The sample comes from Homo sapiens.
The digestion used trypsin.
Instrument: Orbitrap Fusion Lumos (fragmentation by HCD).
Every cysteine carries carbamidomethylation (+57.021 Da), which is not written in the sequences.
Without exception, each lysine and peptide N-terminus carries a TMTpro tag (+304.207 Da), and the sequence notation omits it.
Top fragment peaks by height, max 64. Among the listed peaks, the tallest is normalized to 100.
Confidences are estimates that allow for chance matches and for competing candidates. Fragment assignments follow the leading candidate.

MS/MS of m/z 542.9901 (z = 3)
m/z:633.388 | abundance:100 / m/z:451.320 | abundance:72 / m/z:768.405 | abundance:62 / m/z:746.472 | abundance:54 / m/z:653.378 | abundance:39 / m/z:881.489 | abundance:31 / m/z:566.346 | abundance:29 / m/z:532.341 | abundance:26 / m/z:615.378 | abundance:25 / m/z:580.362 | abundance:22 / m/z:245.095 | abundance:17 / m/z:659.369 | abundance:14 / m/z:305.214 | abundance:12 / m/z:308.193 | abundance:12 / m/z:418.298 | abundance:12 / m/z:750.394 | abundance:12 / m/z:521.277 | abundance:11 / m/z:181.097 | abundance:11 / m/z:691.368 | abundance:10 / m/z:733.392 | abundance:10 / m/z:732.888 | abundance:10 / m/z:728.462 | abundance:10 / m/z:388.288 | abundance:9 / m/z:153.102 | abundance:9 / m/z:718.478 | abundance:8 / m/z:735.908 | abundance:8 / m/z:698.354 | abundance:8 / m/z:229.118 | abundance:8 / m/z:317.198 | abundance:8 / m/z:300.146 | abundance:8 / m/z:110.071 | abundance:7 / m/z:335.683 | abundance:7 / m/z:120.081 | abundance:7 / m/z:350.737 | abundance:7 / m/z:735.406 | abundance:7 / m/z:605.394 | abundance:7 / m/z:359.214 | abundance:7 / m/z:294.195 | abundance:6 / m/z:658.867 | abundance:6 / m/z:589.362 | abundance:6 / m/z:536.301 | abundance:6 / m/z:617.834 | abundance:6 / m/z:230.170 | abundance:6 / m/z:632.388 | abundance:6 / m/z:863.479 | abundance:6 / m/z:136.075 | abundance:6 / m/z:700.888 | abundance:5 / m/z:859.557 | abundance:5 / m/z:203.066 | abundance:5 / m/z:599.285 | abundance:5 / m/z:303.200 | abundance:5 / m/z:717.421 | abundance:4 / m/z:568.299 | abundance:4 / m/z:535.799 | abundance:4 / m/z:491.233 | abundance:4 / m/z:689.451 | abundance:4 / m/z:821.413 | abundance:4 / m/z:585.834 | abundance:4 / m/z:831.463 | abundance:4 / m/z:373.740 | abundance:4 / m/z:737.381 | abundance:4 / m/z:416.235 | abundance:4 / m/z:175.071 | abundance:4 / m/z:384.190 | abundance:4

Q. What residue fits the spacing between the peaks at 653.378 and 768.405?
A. The interval measures 115.027 and matches aspartate (D), residue mass 115.027.

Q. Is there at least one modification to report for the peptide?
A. No modifications to list.

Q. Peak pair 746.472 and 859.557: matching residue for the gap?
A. The gap comes to 113.085. The residue that fits is leucine or isoleucine (L/I), residue mass 113.084.

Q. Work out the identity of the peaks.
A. 451.320 (y1), 566.346 (y2), 653.378 (y3), 768.405 (y4), 881.489 (y5), 418.298 (b1), 532.341 (b2), 633.388 (b3), 746.472 (b4), 859.557 (b5), 750.394 (y4-18), 863.479 (y5-18), 615.378 (b3-18), 728.462 (b4-18), 605.394 (a3), 718.478 (a4), 175.071 (int DS-28), 203.066 (int DS), 229.118 (int ID), 305.214 (intact tag)

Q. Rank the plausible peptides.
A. LNTIIDSDK 99%

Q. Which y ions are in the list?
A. y1, y2, y3, y4 and y5.

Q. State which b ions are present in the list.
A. b1, b2, b3, b4 and b5.